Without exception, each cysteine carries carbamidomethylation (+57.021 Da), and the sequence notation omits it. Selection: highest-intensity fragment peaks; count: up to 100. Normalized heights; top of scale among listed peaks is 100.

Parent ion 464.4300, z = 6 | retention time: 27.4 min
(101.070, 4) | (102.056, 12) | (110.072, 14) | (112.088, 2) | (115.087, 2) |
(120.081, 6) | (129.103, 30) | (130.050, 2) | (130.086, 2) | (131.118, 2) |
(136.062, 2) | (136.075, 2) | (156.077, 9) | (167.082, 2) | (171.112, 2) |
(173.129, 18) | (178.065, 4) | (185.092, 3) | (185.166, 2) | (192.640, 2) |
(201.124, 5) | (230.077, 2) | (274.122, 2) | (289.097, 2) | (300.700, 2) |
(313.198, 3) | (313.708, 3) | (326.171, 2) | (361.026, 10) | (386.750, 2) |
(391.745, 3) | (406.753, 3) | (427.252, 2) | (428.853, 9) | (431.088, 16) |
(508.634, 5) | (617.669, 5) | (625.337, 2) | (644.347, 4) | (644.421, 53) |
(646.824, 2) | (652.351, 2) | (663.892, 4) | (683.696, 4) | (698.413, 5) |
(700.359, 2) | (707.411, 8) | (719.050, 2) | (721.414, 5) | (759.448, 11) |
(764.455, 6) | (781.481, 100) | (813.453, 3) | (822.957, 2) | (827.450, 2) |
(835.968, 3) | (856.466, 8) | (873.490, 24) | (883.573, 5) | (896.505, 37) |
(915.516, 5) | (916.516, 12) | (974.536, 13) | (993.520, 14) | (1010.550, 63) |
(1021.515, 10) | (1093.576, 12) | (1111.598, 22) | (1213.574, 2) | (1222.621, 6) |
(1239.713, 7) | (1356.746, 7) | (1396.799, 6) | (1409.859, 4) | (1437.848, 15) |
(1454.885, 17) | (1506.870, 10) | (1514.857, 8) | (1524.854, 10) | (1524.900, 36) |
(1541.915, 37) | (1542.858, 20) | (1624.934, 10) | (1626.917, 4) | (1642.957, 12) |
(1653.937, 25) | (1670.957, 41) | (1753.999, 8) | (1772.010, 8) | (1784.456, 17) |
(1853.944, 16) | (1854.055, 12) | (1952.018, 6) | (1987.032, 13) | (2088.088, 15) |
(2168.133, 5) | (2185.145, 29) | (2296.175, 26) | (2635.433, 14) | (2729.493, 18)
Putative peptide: KTTTRKIVDGRVVSETNDTRVLRH [0.90]
PTMs: none
Elemental formula: C116H205N41O38
Precursor error: -0.2 ppm
Intensity explained: 48%
Backbone bonds with an ion: 8 of 23
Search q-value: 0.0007
Measured neutral mass: 2780.536 Da
Order taken from the database: K1-V8, D9-V13, T19-R23
Interpreted peaks: 102.06 (immonium E), 110.07 (immonium H), 112.09 (immonium R-17), 156.08 (y1), 230.08 (internal-ND), 313.20 (internal-GRV), 406.75 (b7-17(2+)), 764.46 (y6-17), 781.48 (y6), 896.51 (y7), 993.52 (y8-17), 1010.55 (y8), 1111.60 (y9), 1222.62 (y10-18), 1239.71 (b11-17), 1437.85 (b13-17), 1454.89 (b13), 1524.90 (b14-17), 1541.92 (b14), 1642.96 (a15), 1653.94 (b15-17), 1670.96 (b15), 1754.00 (b16-18), 1772.01 (b16), 1853.94 (y16), 2635.43 (y23-18)

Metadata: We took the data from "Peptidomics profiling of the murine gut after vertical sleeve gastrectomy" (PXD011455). The sample originates from Mus musculus. These are peptides measured without any protease digest. Spectra from Q Exactive.